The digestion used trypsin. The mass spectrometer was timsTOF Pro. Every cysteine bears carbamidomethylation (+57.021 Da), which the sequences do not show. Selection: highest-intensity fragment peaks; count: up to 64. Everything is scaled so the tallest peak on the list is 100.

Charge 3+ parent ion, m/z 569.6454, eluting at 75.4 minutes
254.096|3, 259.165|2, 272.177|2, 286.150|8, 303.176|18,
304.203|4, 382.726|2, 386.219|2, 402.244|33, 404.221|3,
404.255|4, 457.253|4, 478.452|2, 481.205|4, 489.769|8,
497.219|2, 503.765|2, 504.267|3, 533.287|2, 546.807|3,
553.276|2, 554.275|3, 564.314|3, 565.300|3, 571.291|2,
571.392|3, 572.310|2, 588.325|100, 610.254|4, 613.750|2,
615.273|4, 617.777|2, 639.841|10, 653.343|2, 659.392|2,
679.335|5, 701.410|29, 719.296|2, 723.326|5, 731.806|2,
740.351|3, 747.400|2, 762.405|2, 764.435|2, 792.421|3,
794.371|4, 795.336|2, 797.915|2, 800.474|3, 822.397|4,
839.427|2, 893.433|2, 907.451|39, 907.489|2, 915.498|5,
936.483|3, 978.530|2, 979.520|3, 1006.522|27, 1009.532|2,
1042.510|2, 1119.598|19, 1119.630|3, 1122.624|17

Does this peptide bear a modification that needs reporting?
Nope.

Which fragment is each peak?
286.150 is y3-NH3; 303.176 is y3; 402.244 is y4; 481.205 is HDID internal; 503.765 is b9^2; 564.314 is b5; 571.291 is y5-NH3; 572.310 is y10^2; 588.325 is y5; 653.343 is b11^2; 679.335 is b6; 701.410 is y6; 792.421 is b7; 800.474 is y7; 907.451 is b8; 915.498 is y8; 1006.522 is b9; 1119.598 is b10

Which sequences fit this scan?
LALEHDIDVLWVGAR
Reliability: very strong, 99%
Lower-ranked matches: none in contention

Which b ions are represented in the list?
b5, b6, b7, b8, b9, b10 and b11.